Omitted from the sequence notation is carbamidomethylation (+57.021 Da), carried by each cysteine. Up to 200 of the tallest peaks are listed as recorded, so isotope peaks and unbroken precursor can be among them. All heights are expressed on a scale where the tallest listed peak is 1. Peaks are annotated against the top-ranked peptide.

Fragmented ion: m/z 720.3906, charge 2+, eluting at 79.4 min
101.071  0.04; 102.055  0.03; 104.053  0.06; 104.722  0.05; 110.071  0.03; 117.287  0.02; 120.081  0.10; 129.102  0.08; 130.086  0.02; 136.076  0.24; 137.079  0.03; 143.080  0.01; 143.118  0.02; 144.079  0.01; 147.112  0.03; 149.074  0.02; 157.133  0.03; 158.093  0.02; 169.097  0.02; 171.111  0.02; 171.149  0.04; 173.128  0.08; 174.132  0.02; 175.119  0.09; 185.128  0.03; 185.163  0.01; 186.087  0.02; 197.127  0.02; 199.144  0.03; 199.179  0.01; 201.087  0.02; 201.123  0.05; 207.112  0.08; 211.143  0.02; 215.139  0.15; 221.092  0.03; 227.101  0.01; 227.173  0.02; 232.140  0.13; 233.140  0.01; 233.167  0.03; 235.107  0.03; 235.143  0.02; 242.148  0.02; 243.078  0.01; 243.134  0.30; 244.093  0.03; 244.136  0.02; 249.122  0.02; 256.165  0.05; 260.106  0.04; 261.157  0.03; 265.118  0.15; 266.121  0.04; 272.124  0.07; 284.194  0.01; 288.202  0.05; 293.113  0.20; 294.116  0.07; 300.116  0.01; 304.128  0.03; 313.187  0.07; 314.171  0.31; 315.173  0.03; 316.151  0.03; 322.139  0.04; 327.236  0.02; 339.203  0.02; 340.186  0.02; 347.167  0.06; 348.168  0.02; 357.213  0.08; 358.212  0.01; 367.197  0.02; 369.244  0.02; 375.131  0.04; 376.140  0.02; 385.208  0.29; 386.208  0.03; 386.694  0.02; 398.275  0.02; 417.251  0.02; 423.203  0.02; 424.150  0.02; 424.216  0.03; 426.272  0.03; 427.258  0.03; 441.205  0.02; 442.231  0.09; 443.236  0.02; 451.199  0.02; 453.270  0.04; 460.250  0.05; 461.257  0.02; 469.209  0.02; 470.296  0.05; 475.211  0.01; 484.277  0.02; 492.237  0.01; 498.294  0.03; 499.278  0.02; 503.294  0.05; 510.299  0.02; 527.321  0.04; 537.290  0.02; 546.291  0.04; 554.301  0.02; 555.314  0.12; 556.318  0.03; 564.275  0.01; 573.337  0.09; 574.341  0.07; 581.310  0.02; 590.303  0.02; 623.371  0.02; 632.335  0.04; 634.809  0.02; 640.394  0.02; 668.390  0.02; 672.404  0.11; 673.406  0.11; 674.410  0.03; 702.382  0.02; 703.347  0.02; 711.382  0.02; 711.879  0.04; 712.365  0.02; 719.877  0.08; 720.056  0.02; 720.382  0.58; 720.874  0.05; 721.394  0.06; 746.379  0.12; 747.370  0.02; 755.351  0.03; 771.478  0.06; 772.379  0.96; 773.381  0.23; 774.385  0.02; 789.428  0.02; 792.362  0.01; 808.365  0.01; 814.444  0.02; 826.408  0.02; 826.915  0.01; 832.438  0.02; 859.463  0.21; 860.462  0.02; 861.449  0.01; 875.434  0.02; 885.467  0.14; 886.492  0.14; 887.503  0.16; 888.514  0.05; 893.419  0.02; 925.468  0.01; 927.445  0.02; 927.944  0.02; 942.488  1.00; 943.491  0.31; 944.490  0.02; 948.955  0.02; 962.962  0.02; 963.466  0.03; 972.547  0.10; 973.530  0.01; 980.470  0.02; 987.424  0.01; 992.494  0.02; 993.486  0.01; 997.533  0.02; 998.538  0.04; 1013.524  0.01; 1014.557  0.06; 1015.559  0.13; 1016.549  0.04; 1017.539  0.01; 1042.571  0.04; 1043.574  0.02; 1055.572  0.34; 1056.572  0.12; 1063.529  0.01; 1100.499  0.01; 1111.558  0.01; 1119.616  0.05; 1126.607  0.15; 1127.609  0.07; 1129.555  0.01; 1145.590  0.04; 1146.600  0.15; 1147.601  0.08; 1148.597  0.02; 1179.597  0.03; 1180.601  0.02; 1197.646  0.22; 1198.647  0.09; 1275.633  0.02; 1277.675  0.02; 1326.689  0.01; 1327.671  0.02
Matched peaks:
- y1 +R, 175.119
- y2 +L, 288.202
- y4 +EE, 546.291
- y6 +PE, 772.379
- y6++, 386.694
- y7 +I, 885.467
- y8 +G, 942.488
- y9 +I, 1055.572
- y10 +A, 1126.607
- y11 +A, 1197.646
- y12 +E, 1326.689
- b2 +LE, 243.134
- b3 +A, 314.171
- b4 +A, 385.208
- b5 +I, 498.294
- b6 +G, 555.314
- y1-NH3, 158.093
- y6-NH3, 755.351
- y8-NH3, 925.468
- b4-H2O, 367.197
- a2, 215.139
- a4, 357.213
- a5, 470.296
- a6, 527.321
- p-H2O++, 711.382
- p-NH3++, 711.879
- AA internal, 143.080
- IG-CO internal, 143.118
- AI-CO internal, 157.133
- IG internal, 171.111
- AI internal, 185.128
- EA internal, 201.087
- IP internal, 211.143
- PE internal, 227.101
- AIG internal, 242.148
- AAI internal, 256.165
- EAA internal, 272.124
- IGI internal, 284.194
- AAIG internal, 313.187
- IPE internal, 340.186
- imm E, 102.055
- b2 13C, 244.136
- b3 13C, 315.173
- a4 13C, 358.212
- b4 13C, 386.208
- b6 13C, 556.318
- y6 13C, 773.381
- y6 13C2, 774.385
- y8 13C, 943.491
- y8 13C2, 944.490
- y9 13C, 1056.572
- y10 13C, 1127.609
- y11 13C, 1198.647
Candidates:
1. LEAAIGIPEEELR, probability 0.99
Theoretical neutral mass: 1438.7668 Da
Mass error: -0.1 ppm
Share of listed intensity explained: 48%
Neutral mass: 1438.767 Da
Residues whose order the peaks leave open: P8-E9
Another precursor seems to contribute: YEMQDVVIIDGR, 2+, precursor 719.35. Ions: y2 232.140, b2 293.113, y3 347.167, b3 424.150, y4 460.250, y5 573.337, y6 672.404, y8 886.492, y9 1014.557, y10 1145.590

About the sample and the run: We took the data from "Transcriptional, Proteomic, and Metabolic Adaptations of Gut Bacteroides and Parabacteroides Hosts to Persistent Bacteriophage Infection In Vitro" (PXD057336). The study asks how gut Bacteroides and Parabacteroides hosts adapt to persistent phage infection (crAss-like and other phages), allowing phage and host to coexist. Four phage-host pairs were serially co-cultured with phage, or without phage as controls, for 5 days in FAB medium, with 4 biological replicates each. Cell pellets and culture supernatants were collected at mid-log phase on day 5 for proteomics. Protease used: trypsin. The instrument was Orbitrap Exploris 480, and the fragmentation method was HCD.